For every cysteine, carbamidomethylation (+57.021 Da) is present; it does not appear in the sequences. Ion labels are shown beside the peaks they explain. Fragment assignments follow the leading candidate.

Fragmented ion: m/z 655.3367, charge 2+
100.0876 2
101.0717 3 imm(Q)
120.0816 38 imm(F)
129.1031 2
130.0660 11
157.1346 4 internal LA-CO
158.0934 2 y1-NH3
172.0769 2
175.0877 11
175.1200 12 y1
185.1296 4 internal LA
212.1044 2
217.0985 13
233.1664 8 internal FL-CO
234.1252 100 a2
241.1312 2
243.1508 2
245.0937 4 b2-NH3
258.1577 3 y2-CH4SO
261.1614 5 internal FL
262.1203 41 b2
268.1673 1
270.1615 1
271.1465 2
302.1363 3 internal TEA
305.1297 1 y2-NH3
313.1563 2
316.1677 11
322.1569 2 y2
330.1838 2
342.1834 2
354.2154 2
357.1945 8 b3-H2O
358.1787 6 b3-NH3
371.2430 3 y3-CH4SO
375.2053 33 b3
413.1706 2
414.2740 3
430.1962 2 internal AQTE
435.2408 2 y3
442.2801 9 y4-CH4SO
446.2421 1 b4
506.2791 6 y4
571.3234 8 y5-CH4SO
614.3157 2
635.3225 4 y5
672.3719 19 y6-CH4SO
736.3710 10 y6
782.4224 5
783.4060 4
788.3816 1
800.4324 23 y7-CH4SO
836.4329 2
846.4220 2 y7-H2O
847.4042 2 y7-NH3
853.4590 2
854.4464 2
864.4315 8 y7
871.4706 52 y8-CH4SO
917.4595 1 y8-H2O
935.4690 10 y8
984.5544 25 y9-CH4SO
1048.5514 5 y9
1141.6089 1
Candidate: NFLAQTEALM[Oxidation]R (prob. 0.99)
PTMs: oxidation on M10 | Formula: C56H92N16O18S | Calculated mass: 1308.6496 Da | Precursor mass error: +7.0 ppm | Taxon: Homo sapiens | Observed mass: 1308.659 Da

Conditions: Sample from Homo sapiens. Sample details: clinical group: histologically normal; time: adult; material: B cells; extract: basic reversed-phase peptide fractionation; method: basic reversed-phase fractionation, LTQ Orbitrap Velos; fraction: 04. Peptide fragmentation: HCD.